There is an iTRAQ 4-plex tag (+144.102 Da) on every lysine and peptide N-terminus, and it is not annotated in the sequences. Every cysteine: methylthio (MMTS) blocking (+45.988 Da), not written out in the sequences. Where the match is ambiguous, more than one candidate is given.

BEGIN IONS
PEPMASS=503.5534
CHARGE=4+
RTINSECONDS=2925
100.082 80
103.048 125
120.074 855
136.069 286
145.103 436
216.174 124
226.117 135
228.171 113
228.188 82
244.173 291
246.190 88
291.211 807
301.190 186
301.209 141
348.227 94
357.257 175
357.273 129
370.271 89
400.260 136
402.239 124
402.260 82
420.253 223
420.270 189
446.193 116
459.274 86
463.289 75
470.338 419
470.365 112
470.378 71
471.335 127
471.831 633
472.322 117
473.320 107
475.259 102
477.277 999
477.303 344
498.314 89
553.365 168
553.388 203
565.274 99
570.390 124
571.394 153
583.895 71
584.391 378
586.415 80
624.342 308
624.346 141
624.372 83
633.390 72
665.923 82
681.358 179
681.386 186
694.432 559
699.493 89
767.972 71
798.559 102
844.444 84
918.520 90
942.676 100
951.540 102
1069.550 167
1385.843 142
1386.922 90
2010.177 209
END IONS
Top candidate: VLLTVKPQYGFGEK
Confidence in the match: 0.99
Alternatives: nothing close
PTMs: only the fixed ones
Calculated monoisotopic mass: 2010.1879 Da
Error: -1.7 ppm
Explained intensity: 47%
Cleavages seen: 10 of 13
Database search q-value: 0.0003
Neutral mass: 2010.184 Da
Residues the ladder does not order: V1-L2, V5-K6, P7-Q8
Marked peaks: 291.211: y1, 420.253: y2, 477.277: y3, 624.346: y4, 681.358: y5, 844.444: y6, 1069.550: y8, 357.257: b2, 470.338: b3, 571.394: b4, 942.676: b6, 471.831: b6++, 584.391: b8++, 665.923: b9++, 694.432: b10++, 767.972: b11++, 402.239: y2-H2O, 459.274: y3-H2O, 553.388: b4-H2O, 226.117: PQ internal, 473.320: TVK internal, 498.314: KPQ internal

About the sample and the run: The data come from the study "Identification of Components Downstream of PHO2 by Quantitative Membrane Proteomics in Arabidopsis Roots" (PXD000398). Sample species: Arabidopsis thaliana. Sample details: material: root; fraction: SCX fraction 48. The digest was prepared with trypsin. Note that the instrument was TripleTOF 5600.